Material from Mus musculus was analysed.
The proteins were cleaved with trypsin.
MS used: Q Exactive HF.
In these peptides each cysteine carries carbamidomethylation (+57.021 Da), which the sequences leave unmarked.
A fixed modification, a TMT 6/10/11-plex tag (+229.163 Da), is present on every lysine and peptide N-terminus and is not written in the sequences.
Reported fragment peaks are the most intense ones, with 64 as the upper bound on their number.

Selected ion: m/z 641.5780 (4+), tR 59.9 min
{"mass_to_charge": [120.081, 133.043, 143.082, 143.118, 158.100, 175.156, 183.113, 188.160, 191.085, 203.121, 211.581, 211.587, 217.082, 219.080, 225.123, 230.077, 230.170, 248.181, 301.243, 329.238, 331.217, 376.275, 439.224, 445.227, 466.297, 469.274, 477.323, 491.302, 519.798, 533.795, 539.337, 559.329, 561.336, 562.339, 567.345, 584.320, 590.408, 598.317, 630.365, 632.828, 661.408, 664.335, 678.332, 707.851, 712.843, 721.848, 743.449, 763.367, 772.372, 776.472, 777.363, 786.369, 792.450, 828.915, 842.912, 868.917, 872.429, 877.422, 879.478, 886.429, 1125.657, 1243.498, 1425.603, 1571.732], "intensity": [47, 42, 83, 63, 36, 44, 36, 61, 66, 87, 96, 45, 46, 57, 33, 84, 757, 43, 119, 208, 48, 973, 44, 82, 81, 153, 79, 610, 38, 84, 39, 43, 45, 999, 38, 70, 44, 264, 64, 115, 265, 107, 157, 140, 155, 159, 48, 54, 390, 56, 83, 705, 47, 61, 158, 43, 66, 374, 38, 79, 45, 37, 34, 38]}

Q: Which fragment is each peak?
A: y1+ +K (376.275) | y2+ +D (491.302) | y3+ +A (562.339) | y4+ +V (661.408) | y5+ +M (792.450) | y6+ +S (879.478) | b1+ +V (329.238) | b2+ +H (466.297) | b3+ +T (567.345) | b6++ +VRD (469.274) | b7++ +E (533.795) | b8++ +E (598.317) | b9++ +C (678.332) | b10++ +S (721.848) | b11+ +E (1571.732) | b11++ (786.369) | b12++ +L (842.912) | b13++ +S (886.429) | b10-H2O++ (712.843) | b11-H2O++ (777.363) | b13-H2O++ (877.422) | a1+ (301.243) | int SM-CO (191.085) | int SE (217.082) | int SM (219.080) | imm(C(cam)) (133.043) | intact tag (230.170)

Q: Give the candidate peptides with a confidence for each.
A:
1) VHTVRDEECSELSMVADK (confidence 0.99)